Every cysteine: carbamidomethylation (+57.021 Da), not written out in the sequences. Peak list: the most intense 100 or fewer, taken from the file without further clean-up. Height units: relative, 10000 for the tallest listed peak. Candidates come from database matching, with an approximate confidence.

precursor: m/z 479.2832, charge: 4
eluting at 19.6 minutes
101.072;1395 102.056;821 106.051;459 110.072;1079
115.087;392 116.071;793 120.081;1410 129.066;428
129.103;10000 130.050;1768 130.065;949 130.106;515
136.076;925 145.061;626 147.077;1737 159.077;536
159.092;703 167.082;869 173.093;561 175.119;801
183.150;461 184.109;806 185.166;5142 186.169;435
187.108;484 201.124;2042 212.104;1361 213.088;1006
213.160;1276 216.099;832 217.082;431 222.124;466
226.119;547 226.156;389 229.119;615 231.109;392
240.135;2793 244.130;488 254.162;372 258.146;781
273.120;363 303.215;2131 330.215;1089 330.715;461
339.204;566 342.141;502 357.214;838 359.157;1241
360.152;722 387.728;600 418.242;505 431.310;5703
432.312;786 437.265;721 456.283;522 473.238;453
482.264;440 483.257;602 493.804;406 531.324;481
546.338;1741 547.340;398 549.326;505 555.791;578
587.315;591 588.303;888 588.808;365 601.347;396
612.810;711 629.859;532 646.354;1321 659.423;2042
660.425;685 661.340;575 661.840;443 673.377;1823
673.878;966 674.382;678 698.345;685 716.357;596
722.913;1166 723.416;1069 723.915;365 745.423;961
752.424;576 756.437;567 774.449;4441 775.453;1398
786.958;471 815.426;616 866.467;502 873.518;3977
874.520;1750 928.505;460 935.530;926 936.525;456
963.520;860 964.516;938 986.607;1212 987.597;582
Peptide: IVEKVSGSQIVDIDKRK (secure, 99%)
Molecular formula: C83H148N24O27 | Calculated monoisotopic mass: 1913.0946 Da | Precursor error: +4.8 ppm | Explained intensity: 58% | Protein: Gamma-aminobutyric acid receptor-associated protein-like 2 (GABARAPL2, P60520) | Residues: 32-48 | Stretches of unproven order: I1-V2, S8-Q9, R16-K17
Fragment annotation: [(129.103, "y1-H2O"), (431.310, "y3"), (185.166, "a2"), (774.449, "y6"), (873.518, "y7"), (303.215, "y2"), (659.423, "y5"), (673.377, "y12++"), (874.520, "y7 13C"), (546.338, "y4"), (775.453, "y6 13C"), (101.072, "imm(Q)"), (213.160, "b2"), (986.607, "y8"), (722.913, "y13++"), (330.215, "y5++"), (723.416, "y13++ 13C"), (673.878, "y12++ 13C"), (357.214, "b7++"), (102.056, "imm(E)"), (432.312, "y3 13C"), (360.152, "internal SGSQ"), (437.265, "y7++"), (660.425, "y5 13C"), (674.382, "y12++ 13C2"), (387.728, "y6++"), (756.437, "y6-H2O"), (226.119, "internal VSG-H2O"), (629.859, "y11++"), (456.283, "internal VEKV"), (130.106, "y1-H2O 13C"), (549.326, "y9-NH3++"), (244.130, "internal VSG"), (786.958, "y14++"), (330.715, "y5++ 13C"), (928.505, "b9"), (186.169, "a2 13C"), (493.804, "y8++"), (547.340, "y4 13C"), (601.347, "y10++"), (723.915, "y13++ 13C2"), (273.120, "internal GSQ")]

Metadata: The sample material stems from Homo sapiens. Recorded for this sample: strain: EBV-transformed B-lymphoblastoid cell line; material: cells; medium: RPMI with 10% fetal calf serum; extract: HLA-DQ bound peptides, anti-DQ affinity purification and acid elution; method: nano-LC C18, Q Exactive data-dependent acquisition, positive mode. Fragmentation | HCD.